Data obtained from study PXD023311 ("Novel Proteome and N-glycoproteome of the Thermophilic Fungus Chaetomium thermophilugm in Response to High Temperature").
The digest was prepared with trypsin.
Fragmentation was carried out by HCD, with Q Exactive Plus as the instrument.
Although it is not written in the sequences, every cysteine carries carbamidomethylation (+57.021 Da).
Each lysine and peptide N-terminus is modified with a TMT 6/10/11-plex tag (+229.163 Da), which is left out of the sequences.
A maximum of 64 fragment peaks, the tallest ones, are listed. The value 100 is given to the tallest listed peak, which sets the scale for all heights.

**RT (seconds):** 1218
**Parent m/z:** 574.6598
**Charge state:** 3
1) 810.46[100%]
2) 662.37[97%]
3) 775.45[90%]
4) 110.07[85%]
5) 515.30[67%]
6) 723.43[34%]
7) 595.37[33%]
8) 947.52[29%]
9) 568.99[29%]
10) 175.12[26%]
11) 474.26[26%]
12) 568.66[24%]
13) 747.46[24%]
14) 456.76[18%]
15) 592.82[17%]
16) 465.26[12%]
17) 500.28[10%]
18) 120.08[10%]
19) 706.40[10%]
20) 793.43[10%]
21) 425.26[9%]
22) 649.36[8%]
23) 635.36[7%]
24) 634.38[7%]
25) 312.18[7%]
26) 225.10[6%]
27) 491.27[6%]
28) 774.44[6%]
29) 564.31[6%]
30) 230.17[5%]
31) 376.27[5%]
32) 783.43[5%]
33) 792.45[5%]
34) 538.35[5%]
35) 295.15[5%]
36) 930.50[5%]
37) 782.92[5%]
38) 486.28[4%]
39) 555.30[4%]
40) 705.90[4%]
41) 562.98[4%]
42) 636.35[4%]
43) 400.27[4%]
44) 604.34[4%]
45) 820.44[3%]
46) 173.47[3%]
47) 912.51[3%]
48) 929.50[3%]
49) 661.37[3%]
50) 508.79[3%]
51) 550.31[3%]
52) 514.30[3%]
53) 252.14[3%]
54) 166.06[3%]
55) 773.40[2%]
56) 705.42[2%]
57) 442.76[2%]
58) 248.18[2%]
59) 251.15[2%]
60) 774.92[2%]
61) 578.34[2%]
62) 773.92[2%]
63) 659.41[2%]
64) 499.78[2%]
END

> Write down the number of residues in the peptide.
13 residues in total.

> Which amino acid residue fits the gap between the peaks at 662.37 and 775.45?
With a residue mass of 113.08, leucine or isoleucine (L/I) matches the gap of 113.08.

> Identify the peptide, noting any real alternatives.
GLDFIHSQGIIHR
Estimated confidence: confident, 99%

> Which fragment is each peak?
imm H at 110.07 | imm F at 120.08 | y1 at 175.12 | internal-HS at 225.10 | cleaved tag at 230.17 | internal-IH at 251.15 | y2-NH3 at 295.15 | y2 at 312.18 | b2 at 400.27 | y3 at 425.26 | b6^2+ at 456.76 | y8-H2O^2+ at 465.26 | y8^2+ at 474.26 | b7-H2O^2+ at 491.27 | b7^2+ at 500.28 | b3 at 515.30 | y4 at 538.35 | b8-H2O^2+ at 555.30 | b8^2+ at 564.31 | parent-H2O^3+ at 568.66 | parent-NH3^3+ at 568.99 | y5-NH3 at 578.34 | b9^2+ at 592.82 | y5 at 595.37 | y10^2+ at 604.34 | a4 at 634.38 | b10^2+ at 649.36 | b4 at 662.37 | b11^2+ at 705.90 | y6-NH3 at 706.40 | y6 at 723.43 | a5 at 747.46 | b5 at 775.45 | y7-H2O at 792.45 | y7-NH3 at 793.43 | y7 at 810.46 | b6 at 912.51 | y8-H2O at 929.50 | y8-NH3 at 930.50 | y8 at 947.52

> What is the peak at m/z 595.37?
The peak at m/z 595.37 is the ion y5, which here means the last 5 residues (GIIHR), charge 1+.